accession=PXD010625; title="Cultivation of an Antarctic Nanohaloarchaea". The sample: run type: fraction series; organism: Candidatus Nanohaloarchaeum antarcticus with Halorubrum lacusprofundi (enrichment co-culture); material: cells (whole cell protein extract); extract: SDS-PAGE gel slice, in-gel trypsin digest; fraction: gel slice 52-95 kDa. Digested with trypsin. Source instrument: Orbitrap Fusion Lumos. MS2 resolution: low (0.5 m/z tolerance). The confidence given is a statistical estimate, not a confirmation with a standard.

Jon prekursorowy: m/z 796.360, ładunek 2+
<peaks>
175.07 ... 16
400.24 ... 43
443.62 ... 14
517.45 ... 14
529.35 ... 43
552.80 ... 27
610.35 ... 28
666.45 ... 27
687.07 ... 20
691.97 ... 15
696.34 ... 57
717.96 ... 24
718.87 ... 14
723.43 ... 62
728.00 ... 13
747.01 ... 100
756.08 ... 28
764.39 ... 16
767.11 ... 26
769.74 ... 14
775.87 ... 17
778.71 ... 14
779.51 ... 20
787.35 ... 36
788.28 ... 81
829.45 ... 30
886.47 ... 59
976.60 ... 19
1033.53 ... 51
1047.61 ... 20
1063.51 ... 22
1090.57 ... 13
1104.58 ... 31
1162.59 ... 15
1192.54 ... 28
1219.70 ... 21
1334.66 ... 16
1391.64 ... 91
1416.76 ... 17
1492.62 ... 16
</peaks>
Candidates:
1. VTGDDAFYH[+57.0215]EGPAR, 0.75
Fragment matches: {"y1": 175.07, "y4": 400.24, "y5": 529.35, "y6": 723.43, "y7": 886.47, "y7^2+": 443.62, "y8": 1033.53, "y8^2+": 517.45, "y9": 1104.58, "y9^2+": 552.80, "y10": 1219.70, "y10^2+": 610.35, "y11": 1334.66, "y12": 1391.64, "y12^2+": 696.34, "y13": 1492.62, "y13^2+": 747.01, "b9": 1063.51, "b10": 1192.54, "precursor-H2O^2+": 787.35, "precursor-NH3^2+": 788.28}